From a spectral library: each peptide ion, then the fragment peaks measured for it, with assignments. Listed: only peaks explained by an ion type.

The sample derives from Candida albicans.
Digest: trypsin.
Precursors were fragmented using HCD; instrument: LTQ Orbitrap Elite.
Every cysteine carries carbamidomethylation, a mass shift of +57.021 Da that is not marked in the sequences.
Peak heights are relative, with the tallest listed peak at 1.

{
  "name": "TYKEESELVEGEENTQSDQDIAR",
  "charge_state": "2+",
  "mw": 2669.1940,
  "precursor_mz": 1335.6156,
  "peak_list": [[175.120,0.47,"y1"],[237.125,0.31,"a2"],[246.158,0.27,"y2"],[292.167,0.10,"int YK"],[359.241,0.50,"y3"],[387.188,0.11,"int KEE"],[393.216,0.10,"b3"],[474.221,0.10,"int KEES"],[522.259,0.40,"b4"],[602.331,0.63,"y5"],[651.304,0.26,"b5"],[738.336,0.18,"b6"],[804.387,0.23,"y7"],[867.380,0.20,"b7"],[932.454,0.17,"y8"],[952.462,0.11,"a8"],[962.455,0.15,"b8-H2O"],[980.460,0.34,"b8"],[1033.484,0.19,"y9"],[1061.517,0.10,"b9-H2O"],[1079.536,0.31,"b9"],[1147.538,0.22,"y10"],[1203.549,0.33,"y21++"],[1208.569,0.25,"b10"],[1258.564,0.10,"y11-H2O"],[1276.575,0.35,"y11"],[1326.617,0.31,"prec-H2O++"],[1405.626,0.13,"y12"],[1462.648,0.93,"y13"],[1523.674,0.09,"b13"],[1573.677,0.11,"y14-H2O"],[1574.674,0.16,"y14-NH3"],[1591.691,1.00,"y14"],[1690.755,0.58,"y15"],[1803.851,0.29,"y16"],[2019.952,0.23,"y18"]]
}
Match probability: 99%

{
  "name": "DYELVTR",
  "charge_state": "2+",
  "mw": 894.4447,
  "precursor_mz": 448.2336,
  "peak_list": [[102.056,0.07,"imm E"],[136.077,0.88,"imm Y"],[158.093,0.06,"y1-NH3"],[175.120,0.26,"y1"],[201.124,0.04,"int VT"],[215.140,0.06,"int EL-CO"],[243.135,0.06,"int EL"],[251.104,1.00,"a2"],[259.142,0.11,"y2-NH3"],[261.090,0.03,"b2-H2O"],[276.168,0.12,"y2"],[279.099,0.14,"b2"],[358.211,0.03,"y3-NH3"],[375.238,0.19,"y3"],[408.143,0.05,"b3"],[488.322,0.32,"y4"],[599.355,0.07,"y5-H2O"],[617.366,0.44,"y5"]]
}
Match probability: 99%

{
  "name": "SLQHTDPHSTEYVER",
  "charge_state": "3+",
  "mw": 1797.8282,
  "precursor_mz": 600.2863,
  "peak_list": [[101.072,0.18,"imm Q"],[110.072,1.00,"imm H"],[136.077,0.12,"imm Y"],[173.130,0.40,"a2"],[175.120,0.27,"y1"],[201.125,0.11,"b2"],[207.125,0.19,"int PH-CO"],[221.105,0.07,"int HT-H2O"],[225.100,0.05,"int HS"],[235.120,0.65,"int PH"],[239.115,0.07,"int HT"],[266.127,0.05,"int QH"],[287.137,0.04,"y2-NH3"],[336.130,0.07,"int HTD-H2O"],[350.147,0.04,"int DPH"],[354.143,0.29,"int HTD"],[438.249,0.07,"a4"],[466.239,0.07,"b4"],[482.201,0.07,"int QHTD"],[501.739,0.16,"y8-H2O++"],[510.744,0.29,"y8++"],[550.266,0.16,"b5-NH3"],[559.271,0.27,"y9++"],[566.298,0.13,"y4"],[664.309,0.11,"b6-H2O"],[682.320,0.41,"b6"],[695.338,0.09,"y5"],[726.832,0.04,"y12-H2O++"],[735.839,0.04,"y12++"],[791.357,0.04,"y13-NH3++"],[796.388,0.21,"y6"],[865.411,0.10,"y7-H2O"],[866.389,0.05,"y7-NH3"],[883.421,0.67,"y7"],[1020.480,0.08,"y8"],[1117.535,0.12,"y9"]]
}
Match probability: 99%